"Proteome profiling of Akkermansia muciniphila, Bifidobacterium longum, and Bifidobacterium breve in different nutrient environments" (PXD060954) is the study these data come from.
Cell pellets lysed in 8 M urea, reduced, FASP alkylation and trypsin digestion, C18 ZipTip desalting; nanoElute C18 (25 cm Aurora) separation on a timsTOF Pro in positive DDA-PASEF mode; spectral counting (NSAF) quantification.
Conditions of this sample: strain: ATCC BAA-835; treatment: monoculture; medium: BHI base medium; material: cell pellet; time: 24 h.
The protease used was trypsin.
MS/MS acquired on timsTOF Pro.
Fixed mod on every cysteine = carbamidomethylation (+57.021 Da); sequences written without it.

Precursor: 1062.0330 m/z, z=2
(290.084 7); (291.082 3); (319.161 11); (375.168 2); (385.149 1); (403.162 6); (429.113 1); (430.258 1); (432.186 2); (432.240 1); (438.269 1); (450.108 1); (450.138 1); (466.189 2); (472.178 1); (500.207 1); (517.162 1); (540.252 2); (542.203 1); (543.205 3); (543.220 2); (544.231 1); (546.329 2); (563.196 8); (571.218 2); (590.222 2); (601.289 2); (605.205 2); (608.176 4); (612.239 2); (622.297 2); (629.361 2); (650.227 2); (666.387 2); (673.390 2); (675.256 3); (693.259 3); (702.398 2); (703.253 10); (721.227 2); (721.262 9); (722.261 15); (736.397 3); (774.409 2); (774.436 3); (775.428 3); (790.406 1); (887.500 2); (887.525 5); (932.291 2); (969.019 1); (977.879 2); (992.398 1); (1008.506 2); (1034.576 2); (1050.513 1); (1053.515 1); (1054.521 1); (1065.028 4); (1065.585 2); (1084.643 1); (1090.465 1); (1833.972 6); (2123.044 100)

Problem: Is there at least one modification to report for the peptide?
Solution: Yes, this peptide carries deamidation on N17.

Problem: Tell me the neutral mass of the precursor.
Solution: 2122.051 Da. Working: subtract the proton mass 1.00728 from the m/z, then multiply by 2.

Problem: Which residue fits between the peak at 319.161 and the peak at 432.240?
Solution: The step is 113.079; leucine or isoleucine (L/I) has residue mass 113.084 and matches it.

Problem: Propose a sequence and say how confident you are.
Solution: CEICSAPATVFLTQIIN[Deamidated]GK, probability 85%

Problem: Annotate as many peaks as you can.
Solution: y3+ = 319.161; y4+ = 432.240; y6+ = 673.390; y7+ = 774.436; y8+ = 887.525; y9+ = 1034.576; y17+ = 1833.972; b2+ = 290.084; b3+ = 403.162; b4+ = 563.196; b5+ = 650.227; b6+ = 721.262; b3-H2O+ = 385.149; b6-H2O+ = 703.253; a3+ = 375.168; precursor-NH3++ = 1053.515; precursor+ = 2123.044; internal PATVFL = 629.361

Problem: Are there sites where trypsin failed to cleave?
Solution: None.